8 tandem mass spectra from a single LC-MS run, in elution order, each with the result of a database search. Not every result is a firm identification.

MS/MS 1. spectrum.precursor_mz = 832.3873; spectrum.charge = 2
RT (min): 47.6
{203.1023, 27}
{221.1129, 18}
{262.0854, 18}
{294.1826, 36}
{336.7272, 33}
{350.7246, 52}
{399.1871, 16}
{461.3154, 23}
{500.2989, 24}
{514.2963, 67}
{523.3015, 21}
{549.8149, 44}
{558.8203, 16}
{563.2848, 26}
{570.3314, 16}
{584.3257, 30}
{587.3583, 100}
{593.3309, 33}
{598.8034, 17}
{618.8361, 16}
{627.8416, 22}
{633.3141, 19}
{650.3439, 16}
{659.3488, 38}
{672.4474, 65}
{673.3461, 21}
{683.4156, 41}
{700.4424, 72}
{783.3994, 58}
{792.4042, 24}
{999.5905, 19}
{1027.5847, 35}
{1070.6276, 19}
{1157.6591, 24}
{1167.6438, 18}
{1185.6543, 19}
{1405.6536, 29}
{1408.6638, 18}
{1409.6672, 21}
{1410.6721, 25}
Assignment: (+304.21)-RGS(+79.97)LPTEASC(+57.02)TT - 0.99
Peaks accounted for:
{203.1023, 27} (y2-H2O)
{221.1129, 18} (y2)
{262.0854, 18} (int C(+57.02)T)
{294.1826, 36} (unassigned)
{336.7272, 33} (unassigned)
{350.7246, 52} (unassigned)
{399.1871, 16} (int PTEA)
{461.3154, 23} (b1)
{500.2989, 24} (unassigned)
{514.2963, 67} (b7-H3PO4 2+)
{523.3015, 21} (unassigned)
{549.8149, 44} (b8-H3PO4 2+)
{558.8203, 16} (unassigned)
{563.2848, 26} (b7 2+)
{570.3314, 16} (unassigned)
{584.3257, 30} (unassigned)
{587.3583, 100} (b3-H3PO4)
{593.3309, 33} (b9-H3PO4 2+)
{598.8034, 17} (b8 2+)
{618.8361, 16} (unassigned)
{627.8416, 22} (unassigned)
{633.3141, 19} (b9-H2O 2+)
{650.3439, 16} (unassigned)
{659.3488, 38} (unassigned)
{672.4474, 65} (unassigned)
{673.3461, 21} (b10-H3PO4 2+)
{683.4156, 41} (unassigned)
{700.4424, 72} (b4-H3PO4)
{783.3994, 58} (precursor-H3PO4 2+)
{792.4042, 24} (unassigned)
{999.5905, 19} (unassigned)
{1027.5847, 35} (b7-H3PO4)
{1070.6276, 19} (unassigned)
{1157.6591, 24} (unassigned)
{1167.6438, 18} (unassigned)
{1185.6543, 19} (b9-H3PO4)
{1405.6536, 29} (unassigned)
{1408.6638, 18} (unassigned)
{1409.6672, 21} (unassigned)
{1410.6721, 25} (unassigned)

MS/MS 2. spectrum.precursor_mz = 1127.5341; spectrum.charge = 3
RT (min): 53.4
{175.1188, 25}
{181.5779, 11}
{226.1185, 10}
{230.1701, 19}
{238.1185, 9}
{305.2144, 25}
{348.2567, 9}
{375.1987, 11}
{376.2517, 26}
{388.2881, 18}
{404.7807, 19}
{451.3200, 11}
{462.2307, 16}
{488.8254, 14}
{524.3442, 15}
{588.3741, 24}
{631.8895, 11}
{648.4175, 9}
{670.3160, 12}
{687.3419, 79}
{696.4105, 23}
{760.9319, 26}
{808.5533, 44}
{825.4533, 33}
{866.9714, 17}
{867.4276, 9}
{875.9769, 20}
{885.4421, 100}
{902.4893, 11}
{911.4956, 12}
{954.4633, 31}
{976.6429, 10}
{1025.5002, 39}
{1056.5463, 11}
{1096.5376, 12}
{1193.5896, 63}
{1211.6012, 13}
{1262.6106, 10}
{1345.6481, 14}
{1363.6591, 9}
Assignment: (+304.21)-AK(+304.21)PAAQSEEETATS(+79.97)PAAS(+79.97)PTPQSAER - 0.85; alternatively (+304.21)-AK(+304.21)PAAQSEEET(+79.97)ATSPAAS(+79.97)PTPQSAER - 0.05
Peaks accounted for, assuming the first:
{175.1188, 25} (y1)
{181.5779, 11} (unassigned)
{226.1185, 10} (int PQ)
{230.1701, 19} (unassigned)
{238.1185, 9} (unassigned)
{305.2144, 25} (intact tag)
{348.2567, 9} (a1)
{375.1987, 11} (y3)
{376.2517, 26} (b1)
{388.2881, 18} (unassigned)
{404.7807, 19} (b2 2+)
{451.3200, 11} (unassigned)
{462.2307, 16} (y4)
{488.8254, 14} (b4 2+)
{524.3442, 15} (b5 2+)
{588.3741, 24} (b6 2+)
{631.8895, 11} (b7 2+)
{648.4175, 9} (unassigned)
{670.3160, 12} (y6-NH3)
{687.3419, 79} (y6)
{696.4105, 23} (b8 2+)
{760.9319, 26} (b9 2+)
{808.5533, 44} (b2)
{825.4533, 33} (b10 2+)
{866.9714, 17} (b11-H2O 2+)
{867.4276, 9} (y8-H2O)
{875.9769, 20} (b11 2+)
{885.4421, 100} (y8)
{902.4893, 11} (b12-H2O 2+)
{911.4956, 12} (b12 2+)
{954.4633, 31} (y9-H3PO4)
{976.6429, 10} (b4)
{1025.5002, 39} (y10-H3PO4)
{1056.5463, 11} (unassigned)
{1096.5376, 12} (y11-H3PO4)
{1193.5896, 63} (y12-H3PO4)
{1211.6012, 13} (unassigned)
{1262.6106, 10} (unassigned)
{1345.6481, 14} (unassigned)
{1363.6591, 9} (unassigned)

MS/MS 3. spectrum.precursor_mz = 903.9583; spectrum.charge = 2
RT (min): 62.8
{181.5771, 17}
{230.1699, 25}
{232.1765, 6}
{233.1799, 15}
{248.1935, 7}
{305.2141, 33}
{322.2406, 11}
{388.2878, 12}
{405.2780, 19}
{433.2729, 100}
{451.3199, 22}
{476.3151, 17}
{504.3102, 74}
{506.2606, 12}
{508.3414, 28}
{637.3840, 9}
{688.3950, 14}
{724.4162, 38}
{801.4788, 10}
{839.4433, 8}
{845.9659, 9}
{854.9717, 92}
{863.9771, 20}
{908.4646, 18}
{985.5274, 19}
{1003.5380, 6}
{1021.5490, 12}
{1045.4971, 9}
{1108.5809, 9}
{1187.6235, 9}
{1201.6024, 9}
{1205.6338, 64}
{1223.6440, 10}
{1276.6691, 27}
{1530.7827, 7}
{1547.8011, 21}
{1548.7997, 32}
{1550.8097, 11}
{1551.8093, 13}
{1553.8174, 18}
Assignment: (+304.21)-QAPSIS(+79.97)DSEGK(+304.21) - 0.99
Peaks accounted for:
{181.5771, 17} (unassigned)
{230.1699, 25} (unassigned)
{232.1765, 6} (unassigned)
{233.1799, 15} (unassigned)
{248.1935, 7} (unassigned)
{305.2141, 33} (intact tag)
{322.2406, 11} (unassigned)
{388.2878, 12} (unassigned)
{405.2780, 19} (a1)
{433.2729, 100} (b1)
{451.3199, 22} (y1)
{476.3151, 17} (a2)
{504.3102, 74} (b2)
{506.2606, 12} (unassigned)
{508.3414, 28} (y2)
{637.3840, 9} (y3)
{688.3950, 14} (b4)
{724.4162, 38} (y4)
{801.4788, 10} (b5)
{839.4433, 8} (y5)
{845.9659, 9} (unassigned)
{854.9717, 92} (precursor-H3PO4 2+)
{863.9771, 20} (unassigned)
{908.4646, 18} (y6-H3PO4)
{985.5274, 19} (b7-H3PO4)
{1003.5380, 6} (unassigned)
{1021.5490, 12} (y7-H3PO4)
{1045.4971, 9} (unassigned)
{1108.5809, 9} (y8-H3PO4)
{1187.6235, 9} (unassigned)
{1201.6024, 9} (b9-H3PO4)
{1205.6338, 64} (y9-H3PO4)
{1223.6440, 10} (unassigned)
{1276.6691, 27} (y10-H3PO4)
{1530.7827, 7} (unassigned)
{1547.8011, 21} (unassigned)
{1548.7997, 32} (unassigned)
{1550.8097, 11} (unassigned)
{1551.8093, 13} (unassigned)
{1553.8174, 18} (unassigned)

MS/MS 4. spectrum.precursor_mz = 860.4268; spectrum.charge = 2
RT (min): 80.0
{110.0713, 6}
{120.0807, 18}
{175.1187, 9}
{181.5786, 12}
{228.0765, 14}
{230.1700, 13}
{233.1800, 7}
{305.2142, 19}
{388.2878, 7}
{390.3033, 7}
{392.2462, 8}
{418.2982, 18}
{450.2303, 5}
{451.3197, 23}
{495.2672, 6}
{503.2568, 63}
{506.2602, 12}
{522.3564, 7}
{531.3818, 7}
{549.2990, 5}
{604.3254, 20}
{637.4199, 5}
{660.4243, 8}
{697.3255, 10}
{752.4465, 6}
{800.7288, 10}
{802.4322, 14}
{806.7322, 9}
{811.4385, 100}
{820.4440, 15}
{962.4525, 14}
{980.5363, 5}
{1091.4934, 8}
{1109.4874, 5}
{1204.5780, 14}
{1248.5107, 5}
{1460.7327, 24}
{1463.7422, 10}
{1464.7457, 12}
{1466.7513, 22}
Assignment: (+304.21)-LLEGTGS(+79.97)EVSSTR - 0.50; alternatively (+304.21)-LLEGT(+79.97)GSEVSSTR - 0.45
Peaks accounted for, assuming the first:
{110.0713, 6} (unassigned)
{120.0807, 18} (unassigned)
{175.1187, 9} (y1)
{181.5786, 12} (unassigned)
{228.0765, 14} (unassigned)
{230.1700, 13} (unassigned)
{233.1800, 7} (unassigned)
{305.2142, 19} (intact tag)
{388.2878, 7} (unassigned)
{390.3033, 7} (a1)
{392.2462, 8} (unassigned)
{418.2982, 18} (b1)
{450.2303, 5} (y4)
{451.3197, 23} (unassigned)
{495.2672, 6} (unassigned)
{503.2568, 63} (unassigned)
{506.2602, 12} (unassigned)
{522.3564, 7} (unassigned)
{531.3818, 7} (b2)
{549.2990, 5} (y5)
{604.3254, 20} (unassigned)
{637.4199, 5} (unassigned)
{660.4243, 8} (b3)
{697.3255, 10} (unassigned)
{752.4465, 6} (unassigned)
{800.7288, 10} (unassigned)
{802.4322, 14} (unassigned)
{806.7322, 9} (unassigned)
{811.4385, 100} (precursor-H3PO4 2+)
{820.4440, 15} (unassigned)
{962.4525, 14} (y10-H3PO4)
{980.5363, 5} (unassigned)
{1091.4934, 8} (y11-H3PO4)
{1109.4874, 5} (unassigned)
{1204.5780, 14} (y12-H3PO4)
{1248.5107, 5} (unassigned)
{1460.7327, 24} (unassigned)
{1463.7422, 10} (unassigned)
{1464.7457, 12} (unassigned)
{1466.7513, 22} (unassigned)

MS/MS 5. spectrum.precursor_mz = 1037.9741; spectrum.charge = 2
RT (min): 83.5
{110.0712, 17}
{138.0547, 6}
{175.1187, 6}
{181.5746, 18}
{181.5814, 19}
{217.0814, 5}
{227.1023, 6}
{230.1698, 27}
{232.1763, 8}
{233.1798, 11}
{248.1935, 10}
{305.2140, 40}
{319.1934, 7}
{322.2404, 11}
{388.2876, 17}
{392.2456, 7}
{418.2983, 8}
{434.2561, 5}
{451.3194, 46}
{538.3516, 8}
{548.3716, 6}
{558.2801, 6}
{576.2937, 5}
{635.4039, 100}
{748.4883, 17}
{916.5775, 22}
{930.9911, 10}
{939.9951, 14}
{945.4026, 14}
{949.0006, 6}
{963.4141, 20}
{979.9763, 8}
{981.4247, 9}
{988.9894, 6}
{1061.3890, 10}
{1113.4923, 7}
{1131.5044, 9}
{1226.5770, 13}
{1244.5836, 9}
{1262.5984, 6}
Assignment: (+304.21)-SS(+79.97)DTC(+57.02)GS(+79.97)PALPSK(+304.21) - 0.70; alternatively (+304.21)-SSDT(+79.97)C(+57.02)GS(+79.97)PALPSK(+304.21) - 0.15; alternatively (+304.21)-SS(+79.97)DT(+79.97)C(+57.02)GSPALPSK(+304.21) - 0.10
Peaks accounted for, assuming the first:
{110.0712, 17} (unassigned)
{138.0547, 6} (unassigned)
{175.1187, 6} (unassigned)
{181.5746, 18} (unassigned)
{181.5814, 19} (unassigned)
{217.0814, 5} (unassigned)
{227.1023, 6} (unassigned)
{230.1698, 27} (unassigned)
{232.1763, 8} (unassigned)
{233.1798, 11} (unassigned)
{248.1935, 10} (unassigned)
{305.2140, 40} (intact tag)
{319.1934, 7} (unassigned)
{322.2404, 11} (unassigned)
{388.2876, 17} (unassigned)
{392.2456, 7} (b1)
{418.2983, 8} (unassigned)
{434.2561, 5} (unassigned)
{451.3194, 46} (y1)
{538.3516, 8} (y2)
{548.3716, 6} (unassigned)
{558.2801, 6} (unassigned)
{576.2937, 5} (b3-H3PO4)
{635.4039, 100} (y3)
{748.4883, 17} (y4)
{916.5775, 22} (y6)
{930.9911, 10} (unassigned)
{939.9951, 14} (unassigned)
{945.4026, 14} (unassigned)
{949.0006, 6} (unassigned)
{963.4141, 20} (unassigned)
{979.9763, 8} (unassigned)
{981.4247, 9} (unassigned)
{988.9894, 6} (precursor-H3PO4 2+)
{1061.3890, 10} (b7-H3PO4)
{1113.4923, 7} (unassigned)
{1131.5044, 9} (unassigned)
{1226.5770, 13} (unassigned)
{1244.5836, 9} (unassigned)
{1262.5984, 6} (unassigned)

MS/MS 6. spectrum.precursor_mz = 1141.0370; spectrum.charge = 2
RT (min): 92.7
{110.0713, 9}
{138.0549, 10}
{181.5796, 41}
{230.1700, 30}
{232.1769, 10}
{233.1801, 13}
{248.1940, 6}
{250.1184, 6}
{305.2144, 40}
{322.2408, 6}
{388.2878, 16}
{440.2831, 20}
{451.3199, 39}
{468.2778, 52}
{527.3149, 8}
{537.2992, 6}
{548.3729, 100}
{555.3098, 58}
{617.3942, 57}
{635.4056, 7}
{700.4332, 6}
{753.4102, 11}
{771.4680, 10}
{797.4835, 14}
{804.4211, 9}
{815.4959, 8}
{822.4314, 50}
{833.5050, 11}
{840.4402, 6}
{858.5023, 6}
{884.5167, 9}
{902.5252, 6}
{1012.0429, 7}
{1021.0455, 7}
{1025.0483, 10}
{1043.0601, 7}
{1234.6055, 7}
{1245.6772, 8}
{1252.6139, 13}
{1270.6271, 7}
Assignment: (+304.21)-YSPTS(+79.97)PTYS(+79.97)PTSPK(+304.21) - 0.25; alternatively (+304.21)-YSPTS(+79.97)PTYSPTS(+79.97)PK(+304.21) - 0.15; alternatively (+304.21)-YSPTSPT(+79.97)YS(+79.97)PTSPK(+304.21) - 0.15; alternatively (+304.21)-YSPTSPT(+79.97)YSPTS(+79.97)PK(+304.21) - 0.15
Peaks accounted for, assuming the first:
{110.0713, 9} (unassigned)
{138.0549, 10} (unassigned)
{181.5796, 41} (unassigned)
{230.1700, 30} (unassigned)
{232.1769, 10} (unassigned)
{233.1801, 13} (unassigned)
{248.1940, 6} (unassigned)
{250.1184, 6} (unassigned)
{305.2144, 40} (intact tag)
{322.2408, 6} (unassigned)
{388.2878, 16} (unassigned)
{440.2831, 20} (a1)
{451.3199, 39} (y1)
{468.2778, 52} (b1)
{527.3149, 8} (a2)
{537.2992, 6} (b2-H2O)
{548.3729, 100} (y2)
{555.3098, 58} (b2)
{617.3942, 57} (y3-H2O)
{635.4056, 7} (y3)
{700.4332, 6} (unassigned)
{753.4102, 11} (b4)
{771.4680, 10} (unassigned)
{797.4835, 14} (unassigned)
{804.4211, 9} (unassigned)
{815.4959, 8} (y5-H2O)
{822.4314, 50} (b5-H3PO4)
{833.5050, 11} (y5)
{840.4402, 6} (unassigned)
{858.5023, 6} (unassigned)
{884.5167, 9} (unassigned)
{902.5252, 6} (y6-H3PO4)
{1012.0429, 7} (unassigned)
{1021.0455, 7} (unassigned)
{1025.0483, 10} (unassigned)
{1043.0601, 7} (unassigned)
{1234.6055, 7} (unassigned)
{1245.6772, 8} (unassigned)
{1252.6139, 13} (unassigned)
{1270.6271, 7} (unassigned)

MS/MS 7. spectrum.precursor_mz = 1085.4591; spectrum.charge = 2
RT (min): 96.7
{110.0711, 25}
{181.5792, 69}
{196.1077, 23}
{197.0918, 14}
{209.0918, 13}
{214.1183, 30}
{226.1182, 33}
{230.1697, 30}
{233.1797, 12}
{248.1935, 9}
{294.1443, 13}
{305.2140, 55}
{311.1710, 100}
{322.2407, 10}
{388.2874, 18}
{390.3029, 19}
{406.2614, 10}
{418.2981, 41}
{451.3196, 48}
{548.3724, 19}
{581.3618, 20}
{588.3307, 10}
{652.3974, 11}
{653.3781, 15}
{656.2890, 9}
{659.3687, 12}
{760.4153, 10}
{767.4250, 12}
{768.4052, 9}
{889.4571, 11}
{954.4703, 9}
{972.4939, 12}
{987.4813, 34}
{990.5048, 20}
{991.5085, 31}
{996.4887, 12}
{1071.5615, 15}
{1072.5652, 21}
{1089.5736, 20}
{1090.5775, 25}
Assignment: (+304.21)-LYADS(+79.97)DS(+79.97)GEDSDK(+304.21) - 0.99
Peaks accounted for:
{110.0711, 25} (unassigned)
{181.5792, 69} (unassigned)
{196.1077, 23} (unassigned)
{197.0918, 14} (unassigned)
{209.0918, 13} (unassigned)
{214.1183, 30} (unassigned)
{226.1182, 33} (unassigned)
{230.1697, 30} (unassigned)
{233.1797, 12} (unassigned)
{248.1935, 9} (unassigned)
{294.1443, 13} (unassigned)
{305.2140, 55} (intact tag)
{311.1710, 100} (unassigned)
{322.2407, 10} (unassigned)
{388.2874, 18} (unassigned)
{390.3029, 19} (a1)
{406.2614, 10} (unassigned)
{418.2981, 41} (b1)
{451.3196, 48} (y1)
{548.3724, 19} (unassigned)
{581.3618, 20} (b2)
{588.3307, 10} (unassigned)
{652.3974, 11} (b3)
{653.3781, 15} (y3)
{656.2890, 9} (unassigned)
{659.3687, 12} (unassigned)
{760.4153, 10} (unassigned)
{767.4250, 12} (b4)
{768.4052, 9} (y4)
{889.4571, 11} (unassigned)
{954.4703, 9} (y6)
{972.4939, 12} (unassigned)
{987.4813, 34} (unassigned)
{990.5048, 20} (unassigned)
{991.5085, 31} (unassigned)
{996.4887, 12} (unassigned)
{1071.5615, 15} (unassigned)
{1072.5652, 21} (unassigned)
{1089.5736, 20} (unassigned)
{1090.5775, 25} (unassigned)

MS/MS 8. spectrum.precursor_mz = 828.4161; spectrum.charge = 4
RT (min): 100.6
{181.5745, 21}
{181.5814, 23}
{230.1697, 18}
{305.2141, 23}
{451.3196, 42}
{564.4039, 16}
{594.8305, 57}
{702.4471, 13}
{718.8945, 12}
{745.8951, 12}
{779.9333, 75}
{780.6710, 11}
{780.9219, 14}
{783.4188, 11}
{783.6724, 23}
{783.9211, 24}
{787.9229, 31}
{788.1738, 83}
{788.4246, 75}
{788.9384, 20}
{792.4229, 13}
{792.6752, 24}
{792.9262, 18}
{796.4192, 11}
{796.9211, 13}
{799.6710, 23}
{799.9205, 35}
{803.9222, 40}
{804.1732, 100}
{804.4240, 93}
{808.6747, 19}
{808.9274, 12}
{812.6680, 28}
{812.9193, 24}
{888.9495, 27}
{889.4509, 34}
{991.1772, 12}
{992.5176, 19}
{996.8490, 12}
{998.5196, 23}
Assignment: (+304.21)-LQRELEDATETADAM(+15.99)NREVSS(+79.97)LK(+304.21) - 0.30; alternatively (+304.21)-LQRELEDATETADAM(+15.99)NREVS(+79.97)SLK(+304.21) - 0.30
Peaks accounted for, assuming the first:
{181.5745, 21} (unassigned)
{181.5814, 23} (unassigned)
{230.1697, 18} (unassigned)
{305.2141, 23} (intact tag)
{451.3196, 42} (y1)
{564.4039, 16} (y2)
{594.8305, 57} (b7 2+)
{702.4471, 13} (unassigned)
{718.8945, 12} (y10-H3PO4 2+)
{745.8951, 12} (unassigned)
{779.9333, 75} (unassigned)
{780.6710, 11} (unassigned)
{780.9219, 14} (unassigned)
{783.4188, 11} (unassigned)
{783.6724, 23} (unassigned)
{783.9211, 24} (unassigned)
{787.9229, 31} (unassigned)
{788.1738, 83} (unassigned)
{788.4246, 75} (unassigned)
{788.9384, 20} (unassigned)
{792.4229, 13} (unassigned)
{792.6752, 24} (unassigned)
{792.9262, 18} (unassigned)
{796.4192, 11} (unassigned)
{796.9211, 13} (unassigned)
{799.6710, 23} (unassigned)
{799.9205, 35} (unassigned)
{803.9222, 40} (precursor-H3PO4 4+)
{804.1732, 100} (precursor-H3PO4 4+ isotope)
{804.4240, 93} (precursor-H3PO4 4+ 2nd isotope)
{808.6747, 19} (unassigned)
{808.9274, 12} (unassigned)
{812.6680, 28} (unassigned)
{812.9193, 24} (unassigned)
{888.9495, 27} (b13 2+)
{889.4509, 34} (b13 2+ isotope)
{991.1772, 12} (unassigned)
{992.5176, 19} (unassigned)
{996.8490, 12} (unassigned)
{998.5196, 23} (unassigned)

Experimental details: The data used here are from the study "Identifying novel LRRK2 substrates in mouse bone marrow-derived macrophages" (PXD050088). Species sampled: Mus musculus. Experimental condition: material: bone marrow-derived macrophages. The protein sample was treated with trypsin for digestion. Data were collected with HCD fragmentation on Orbitrap Eclipse.